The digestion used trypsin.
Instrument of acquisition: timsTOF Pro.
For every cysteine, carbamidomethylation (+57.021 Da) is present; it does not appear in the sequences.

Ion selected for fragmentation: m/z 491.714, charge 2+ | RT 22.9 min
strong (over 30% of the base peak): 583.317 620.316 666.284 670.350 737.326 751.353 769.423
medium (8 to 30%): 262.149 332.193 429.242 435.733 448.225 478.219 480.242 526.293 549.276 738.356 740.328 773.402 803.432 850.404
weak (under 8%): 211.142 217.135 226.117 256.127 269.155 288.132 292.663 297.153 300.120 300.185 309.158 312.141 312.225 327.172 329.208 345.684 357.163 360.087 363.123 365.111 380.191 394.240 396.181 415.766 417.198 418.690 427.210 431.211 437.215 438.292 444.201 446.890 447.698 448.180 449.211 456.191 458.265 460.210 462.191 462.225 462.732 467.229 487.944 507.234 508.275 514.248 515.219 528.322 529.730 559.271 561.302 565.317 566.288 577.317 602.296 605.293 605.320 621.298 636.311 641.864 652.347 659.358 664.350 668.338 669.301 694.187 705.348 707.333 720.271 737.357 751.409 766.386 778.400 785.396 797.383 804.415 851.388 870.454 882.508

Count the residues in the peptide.
Peptide length = 8 residues.

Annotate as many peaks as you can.
- 262.15: y2+
- 363.12: b3+
- 431.21: y3-NH3+
- 448.23: y3+
- 456.19: y7++
- 549.28: y4+
- 602.30: y5-H2O+
- 620.32: y5+
- 751.35: y6+

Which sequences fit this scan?
ACMATWSR
Confidence in the match: 99%
Probable co-eluting peptide: VLVSGPPGAGK (2+, m/z 491.29): b3+ 312.23, y4+ 332.19, y5+ 429.24, y6+ 526.29, y7+ 583.32, y8+ 670.35